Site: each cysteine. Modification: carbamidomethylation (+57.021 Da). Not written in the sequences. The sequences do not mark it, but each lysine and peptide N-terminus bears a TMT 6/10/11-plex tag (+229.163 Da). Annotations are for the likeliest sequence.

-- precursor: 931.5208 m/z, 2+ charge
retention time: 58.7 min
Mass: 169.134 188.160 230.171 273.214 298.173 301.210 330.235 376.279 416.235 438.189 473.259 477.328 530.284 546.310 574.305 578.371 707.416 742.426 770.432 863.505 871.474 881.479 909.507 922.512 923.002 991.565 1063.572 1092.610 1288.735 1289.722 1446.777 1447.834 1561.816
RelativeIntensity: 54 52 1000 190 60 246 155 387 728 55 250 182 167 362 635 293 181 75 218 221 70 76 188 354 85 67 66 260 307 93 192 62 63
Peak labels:
y1 +K 376.28
y2 +T 477.33
y3 +T 578.37
y4 +E 707.42
y6 +GV 863.51
y7 +Q 991.57
y8 +T 1092.61
y10 +PV 1288.74
y13 +DGT 1561.82
b1 +A 301.21
b2 +D 416.24
b3 +G 473.26
b4 +T 574.31
b6 +PV 770.43
b7 +T 871.47
a1 273.21
a4 546.31
a6 742.43
precursor-H2O++ 922.51
precursor-NH3++ 923.00
tag ion 230.17
Proposed sequence: ADGTPVTQGVETTK (99%)
Molecular formula: C74[13C]8H138N18[15N]2O28 | Calculated monoisotopic mass: 1861.0199 Da | Precursor mass error: +3.9 ppm | Explained intensity: 84%

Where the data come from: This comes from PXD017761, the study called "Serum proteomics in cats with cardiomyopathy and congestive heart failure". This one is from Felis catus. The study looks for serum protein biomarkers of feline primary cardiomyopathy with congestive heart failure. Serum from cats with cardiomyopathy and congestive heart failure, cats with asymptomatic cardiomyopathy and healthy cats was compared by TMT-based quantitative proteomics. Each run is a TMT sixplex pool of five samples plus a pooled internal standard. Experimental condition: material: serum. Proteins were digested with trypsin. The measurements were made on Q Exactive.